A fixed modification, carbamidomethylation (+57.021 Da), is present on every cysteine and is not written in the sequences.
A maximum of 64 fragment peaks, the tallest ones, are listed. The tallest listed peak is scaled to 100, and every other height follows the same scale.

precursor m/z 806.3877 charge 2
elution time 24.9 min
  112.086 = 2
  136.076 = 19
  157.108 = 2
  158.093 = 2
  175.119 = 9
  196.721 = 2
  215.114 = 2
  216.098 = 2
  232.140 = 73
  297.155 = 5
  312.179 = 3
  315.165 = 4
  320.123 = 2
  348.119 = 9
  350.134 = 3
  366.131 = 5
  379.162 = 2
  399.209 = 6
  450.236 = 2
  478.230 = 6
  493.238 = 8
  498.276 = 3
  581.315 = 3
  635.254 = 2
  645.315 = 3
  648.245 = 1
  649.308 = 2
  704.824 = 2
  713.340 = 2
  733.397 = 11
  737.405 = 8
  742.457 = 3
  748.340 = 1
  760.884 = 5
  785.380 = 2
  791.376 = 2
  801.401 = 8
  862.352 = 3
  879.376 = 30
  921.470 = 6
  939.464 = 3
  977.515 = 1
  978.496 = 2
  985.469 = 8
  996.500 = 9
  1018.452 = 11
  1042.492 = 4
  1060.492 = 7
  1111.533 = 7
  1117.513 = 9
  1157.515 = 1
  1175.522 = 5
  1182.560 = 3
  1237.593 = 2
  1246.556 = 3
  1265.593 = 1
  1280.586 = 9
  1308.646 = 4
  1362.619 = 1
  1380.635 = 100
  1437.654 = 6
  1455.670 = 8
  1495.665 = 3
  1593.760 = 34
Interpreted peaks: imm R-NH3 (112.086), imm Y (136.076), y1-H2O (157.108), y1-NH3 (158.093), y1 (175.119), y2-NH3 (215.114), int(SQ) (216.098), y2 (232.140), b3-H2O (297.155), b3 (315.165), int(SQY) (379.162), a4 (450.236), b4 (478.230), y5 (635.254), int(PFCQD) (648.245), y10(2+) (649.308), y11-NH3(2+) (704.824), y11(2+) (713.340), b6 (733.397), y12-NH3(2+) (748.340), y7-NH3 (862.352), y7 (879.376), b8 (977.515), y8-NH3 (1018.452), y9-NH3 (1117.513), y10-NH3 (1280.586), b11-H2O (1362.619), b11 (1380.635), b12 (1437.654), y12-NH3 (1495.665)
Putative peptide: VSQYVRPFCQDGR - 0.99
Mods: only the fixed ones
Formula: C69H106N22O21S
Precursor mass error: -0.9 ppm
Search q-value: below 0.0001
From protein: tRNA (guanine(37)-N1)-methyltransferase (TRM5, A0A8S8ZZ40)
Position in protein: 254-266
Measured neutral mass: 1610.761 Da
Order taken from the database: V1-S2, V5-R6, P7-F8, C9-D11

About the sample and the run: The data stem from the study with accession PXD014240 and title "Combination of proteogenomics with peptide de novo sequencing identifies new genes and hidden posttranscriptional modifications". Taxon: Sordaria macrospora. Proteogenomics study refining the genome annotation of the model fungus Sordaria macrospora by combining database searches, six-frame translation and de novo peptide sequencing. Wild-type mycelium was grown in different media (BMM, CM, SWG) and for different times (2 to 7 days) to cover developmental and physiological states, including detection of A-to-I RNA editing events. Conditions of this sample: strain: R19027 (wild type); genotype: wild type; genome: PRJNA391581; material: mycelium; time: 7 days; medium: BMM liquid medium; method: trypsin digestion, pH 8. Protease used: trypsin.